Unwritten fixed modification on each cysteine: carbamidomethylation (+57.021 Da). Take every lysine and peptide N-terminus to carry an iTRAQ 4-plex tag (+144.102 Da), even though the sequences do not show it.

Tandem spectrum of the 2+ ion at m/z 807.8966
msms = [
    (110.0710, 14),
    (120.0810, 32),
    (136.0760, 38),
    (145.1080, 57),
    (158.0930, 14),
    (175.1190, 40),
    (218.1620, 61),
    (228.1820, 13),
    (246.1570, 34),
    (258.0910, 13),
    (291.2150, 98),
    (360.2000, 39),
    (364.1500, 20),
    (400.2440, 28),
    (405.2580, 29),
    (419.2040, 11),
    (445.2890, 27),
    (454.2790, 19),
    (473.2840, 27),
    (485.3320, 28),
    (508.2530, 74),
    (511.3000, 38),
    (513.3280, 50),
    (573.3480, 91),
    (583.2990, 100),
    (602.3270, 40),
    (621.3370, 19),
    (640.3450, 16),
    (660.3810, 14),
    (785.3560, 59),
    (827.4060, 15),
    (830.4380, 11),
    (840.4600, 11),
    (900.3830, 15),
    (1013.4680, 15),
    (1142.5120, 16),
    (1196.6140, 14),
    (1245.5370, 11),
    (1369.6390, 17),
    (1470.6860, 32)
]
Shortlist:
1. TGGLEIDSDFGGFR, very high
Elemental formula: C68[13C]3H107N18[15N]O24 | Calculated mass: 1613.7807 Da | Precursor error: -1.3 ppm | Explained intensity: 47% | Cleavages seen: 8 of 13
Peak identities: 120.0810 [F immonium], 145.1080 [tag ion], 158.0930 [y1-NH3], 175.1190 [y1], 218.1620 [a1], 246.1570 [b1], 360.2000 [b3], 419.2040 [y4-NH3], 445.2890 [a4], 473.2840 [b4], 583.2990 [y5], 602.3270 [b5], 785.3560 [y7], 830.4380 [b7], 900.3830 [y8], 1013.4680 [y9], 1142.5120 [y10], 1369.6390 [y13]

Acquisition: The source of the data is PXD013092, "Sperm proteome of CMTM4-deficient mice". The analysed material came from Mus musculus. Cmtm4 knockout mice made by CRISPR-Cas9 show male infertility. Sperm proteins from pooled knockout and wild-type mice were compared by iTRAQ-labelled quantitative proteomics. The sample: material: sperm; itraq mix: Cmtm4 knockout and wild type. Proteolysis: trypsin. Measurements were performed with Q Exactive as the instrument.